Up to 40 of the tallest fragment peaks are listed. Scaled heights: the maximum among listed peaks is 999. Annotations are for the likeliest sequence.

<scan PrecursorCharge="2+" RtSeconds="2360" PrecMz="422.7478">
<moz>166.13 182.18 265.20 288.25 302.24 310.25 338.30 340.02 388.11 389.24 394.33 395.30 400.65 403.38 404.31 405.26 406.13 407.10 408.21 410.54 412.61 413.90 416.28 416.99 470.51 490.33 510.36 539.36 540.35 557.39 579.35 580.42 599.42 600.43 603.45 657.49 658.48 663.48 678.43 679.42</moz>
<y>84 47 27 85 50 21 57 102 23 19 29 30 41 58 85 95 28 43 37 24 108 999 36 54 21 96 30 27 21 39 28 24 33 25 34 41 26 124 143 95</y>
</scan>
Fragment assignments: 288.25 y2; 302.24 y5^2; 338.30 b3-17; 403.38 y3; 413.90 precursor-18^2; 490.33 y4; 539.36 b5-18; 557.39 b5; 603.45 y5
Peptide: QILSDLR, probability 0.45; alternatively QLLSDLR, probability 0.45
The I/L forms fit the peaks equally well.

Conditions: Sample species: Mus musculus. Sample details: strain: C57BL/6; material: brain cortex. Digestion enzyme: trypsin. MS/MS on Orbitrap Fusion Lumos, fragmentation by CID. Fragments were measured at unit resolution, so match them within 0.5 m/z.